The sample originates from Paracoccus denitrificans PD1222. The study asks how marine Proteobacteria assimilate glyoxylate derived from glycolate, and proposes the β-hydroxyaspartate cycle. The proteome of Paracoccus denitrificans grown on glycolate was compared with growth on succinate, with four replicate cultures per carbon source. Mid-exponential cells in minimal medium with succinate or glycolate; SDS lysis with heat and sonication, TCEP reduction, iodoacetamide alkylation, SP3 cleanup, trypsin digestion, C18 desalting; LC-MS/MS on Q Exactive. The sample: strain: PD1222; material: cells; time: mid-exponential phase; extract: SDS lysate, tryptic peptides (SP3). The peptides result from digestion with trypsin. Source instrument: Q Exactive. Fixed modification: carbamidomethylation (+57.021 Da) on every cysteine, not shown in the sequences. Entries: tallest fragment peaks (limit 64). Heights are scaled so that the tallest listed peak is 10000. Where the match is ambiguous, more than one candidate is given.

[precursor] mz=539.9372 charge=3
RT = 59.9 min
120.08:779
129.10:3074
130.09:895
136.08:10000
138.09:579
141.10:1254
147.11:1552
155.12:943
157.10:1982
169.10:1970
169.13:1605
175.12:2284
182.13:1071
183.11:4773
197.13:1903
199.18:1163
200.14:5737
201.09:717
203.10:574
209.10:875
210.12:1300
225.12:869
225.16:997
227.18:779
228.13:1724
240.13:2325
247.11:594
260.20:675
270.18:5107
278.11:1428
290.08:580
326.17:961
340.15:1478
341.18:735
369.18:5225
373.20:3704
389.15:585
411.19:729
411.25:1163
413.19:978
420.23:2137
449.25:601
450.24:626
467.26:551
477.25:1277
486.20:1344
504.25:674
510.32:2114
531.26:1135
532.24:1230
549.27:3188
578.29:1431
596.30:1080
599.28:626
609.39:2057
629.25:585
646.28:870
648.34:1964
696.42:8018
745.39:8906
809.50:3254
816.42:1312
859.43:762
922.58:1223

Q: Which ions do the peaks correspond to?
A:
147.11 → y1 +K
260.20 → y2 +I
420.23 → y3 +C
549.27 → y4 +E
648.34 → y5 +V
745.39 → y6 +P
373.20 → y6^2+
859.43 → y7 +N
228.13 → b2 +QV
467.26 → b5 +PAA
596.30 → b6 +E
129.10 → y1-18
130.09 → y1-17
531.26 → y4-18
532.24 → y4-17
210.12 → b2-18
449.25 → b5-18
450.24 → b5-17
578.29 → b6-18
200.14 → a2
141.10 → int. PA-28
169.10 → int. PA
169.13 → int. VP-28
197.13 → int. VP
201.09 → int. AE
240.13 → int. PAA
278.11 → int. YN
290.08 → int. EC
326.17 → int. PVE
369.18 → int. PAAE
389.15 → int. VEC
486.20 → int. PVEC
599.28 → int. PVECI
646.28 → int. PAAEYN
136.08 → immonium Y

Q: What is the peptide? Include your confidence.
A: QVPAAEYNPVECIK (99%)
Looks chimeric with: GVLLSVVVHR, 2+, precursor 539.84. Ions: b2 157.10, y1 175.12, b3 270.18, y3 411.25, y4 510.32, y5 609.39, y6 696.42, y7 809.50, y8 922.58